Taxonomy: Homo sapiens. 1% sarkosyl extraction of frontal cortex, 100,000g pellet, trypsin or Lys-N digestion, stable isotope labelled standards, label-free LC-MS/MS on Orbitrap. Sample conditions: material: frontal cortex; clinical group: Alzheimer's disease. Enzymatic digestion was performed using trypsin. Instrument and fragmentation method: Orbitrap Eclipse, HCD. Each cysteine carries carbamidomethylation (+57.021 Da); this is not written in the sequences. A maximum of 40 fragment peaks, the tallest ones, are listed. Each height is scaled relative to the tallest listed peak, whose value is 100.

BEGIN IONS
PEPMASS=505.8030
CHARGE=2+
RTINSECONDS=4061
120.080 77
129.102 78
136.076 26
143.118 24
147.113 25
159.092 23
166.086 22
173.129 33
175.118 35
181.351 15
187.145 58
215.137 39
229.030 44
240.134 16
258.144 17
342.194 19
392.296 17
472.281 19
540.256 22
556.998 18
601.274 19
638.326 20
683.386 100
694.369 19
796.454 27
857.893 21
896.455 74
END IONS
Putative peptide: TILPNPLSR
P(correct): 0.98
Modifications: none
Precursor mass error: -0.6 ppm
Intensity explained: 33%
Cleavages seen: 4 of 8
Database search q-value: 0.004
Measured neutral mass: 1009.591 Da
Order not shown by the fragments: T1-I2, P4-N5, P6-S8
Identified fragments: 175.12 [y(1)], 187.15 [a(2)], 215.14 [b(2)], 342.19 [y(6)(2+)], 472.28 [y(4)], 683.39 [y(6)], 796.45 [y(7)]